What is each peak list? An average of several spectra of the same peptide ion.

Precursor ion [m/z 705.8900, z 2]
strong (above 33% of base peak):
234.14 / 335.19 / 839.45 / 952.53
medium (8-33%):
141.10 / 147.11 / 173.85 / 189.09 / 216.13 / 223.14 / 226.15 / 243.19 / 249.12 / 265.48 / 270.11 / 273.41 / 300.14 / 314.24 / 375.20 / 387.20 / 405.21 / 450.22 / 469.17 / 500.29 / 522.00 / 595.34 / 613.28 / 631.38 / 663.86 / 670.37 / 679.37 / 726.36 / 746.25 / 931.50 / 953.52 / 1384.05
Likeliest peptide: APK[Hex]LLIYDTSK
Estimated confidence: secure, 99%
Modified residues: a hexose on K3
Matched intensity: 58%
Labelled peaks:
| m/z | ion |
|---|---|
| 147.11 | y1+ |
| 234.14 | y2+ |
| 335.19 | y3+ |
| 450.22 | y4+ |
| 613.28 | y5+ |
| 726.36 | y6+ |
| 839.45 | y7+ |
| 952.53 | y8+ |
| 670.37 | y10++ |
| 216.13 | y2-H2O+ |
| 141.10 | a2+ |
| 189.09 | int. TS |
| 953.52 | y8+ isotope |

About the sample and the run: These are HCD spectra.